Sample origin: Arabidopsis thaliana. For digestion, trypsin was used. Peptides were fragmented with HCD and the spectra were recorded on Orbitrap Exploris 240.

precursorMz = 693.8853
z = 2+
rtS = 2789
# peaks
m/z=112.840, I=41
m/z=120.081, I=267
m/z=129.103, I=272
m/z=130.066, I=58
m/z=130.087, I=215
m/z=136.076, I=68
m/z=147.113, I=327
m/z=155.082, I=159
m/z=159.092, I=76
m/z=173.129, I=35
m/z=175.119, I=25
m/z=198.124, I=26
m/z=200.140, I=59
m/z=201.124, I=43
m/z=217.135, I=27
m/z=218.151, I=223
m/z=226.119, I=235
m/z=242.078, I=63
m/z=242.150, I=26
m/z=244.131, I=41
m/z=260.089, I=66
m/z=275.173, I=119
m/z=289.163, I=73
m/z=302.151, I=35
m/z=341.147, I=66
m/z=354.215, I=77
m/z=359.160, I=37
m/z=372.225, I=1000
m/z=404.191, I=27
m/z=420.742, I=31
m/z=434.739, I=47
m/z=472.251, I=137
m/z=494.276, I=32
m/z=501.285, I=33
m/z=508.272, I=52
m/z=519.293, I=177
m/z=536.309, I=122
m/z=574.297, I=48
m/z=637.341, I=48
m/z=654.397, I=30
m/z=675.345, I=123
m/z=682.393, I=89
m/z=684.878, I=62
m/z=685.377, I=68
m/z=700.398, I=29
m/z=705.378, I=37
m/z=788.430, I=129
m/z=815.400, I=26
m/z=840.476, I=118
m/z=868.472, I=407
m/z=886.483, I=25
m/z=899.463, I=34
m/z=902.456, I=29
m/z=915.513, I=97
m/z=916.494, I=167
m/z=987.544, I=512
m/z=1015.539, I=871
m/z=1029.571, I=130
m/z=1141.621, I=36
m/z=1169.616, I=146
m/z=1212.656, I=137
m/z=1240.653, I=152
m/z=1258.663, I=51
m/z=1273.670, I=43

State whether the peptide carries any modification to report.
Negative.

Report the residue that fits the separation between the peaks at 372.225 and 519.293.
The spacing of 147.068 matches phenylalanine (F), whose residue mass is 147.068.

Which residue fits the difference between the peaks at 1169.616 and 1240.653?
A residue mass of 71.037, that of alanine (A), matches the observed gap of 71.037.

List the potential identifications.
ISDRPLWFPGAK
Probability correct: 0.99

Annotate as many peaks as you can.
120.081 (imm F), 129.103 (y(1)-18), 130.087 (y(1)-17), 147.113 (y(1)), 155.082 (int PG), 159.092 (imm W), 173.129 (a(2)), 200.140 (y(2)-18), 201.124 (b(2)), 218.151 (y(2)), 226.119 (int PGA), 275.173 (y(3)), 302.151 (int FPG), 354.215 (y(4)-18), 372.225 (y(4)), 434.739 (b(7)^2), 472.251 (b(4)), 508.272 (b(8)^2), 519.293 (y(5)), 536.309 (y(9)^2), 637.341 (y(11)^2), 654.397 (a(6)), 682.393 (b(6)), 684.878 (precursor-18^2), 685.377 (precursor-18^2 13C), 705.378 (y(6)), 840.476 (a(7)), 868.472 (b(7)), 915.513 (y(8)), 987.544 (a(8)), 1015.539 (b(8)), 1141.621 (a(10)), 1169.616 (b(10)), 1212.656 (a(11)), 1240.653 (b(11)), 1273.670 (y(11))

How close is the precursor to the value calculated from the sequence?
Computed m/z 693.8801, giving +7.5 ppm error.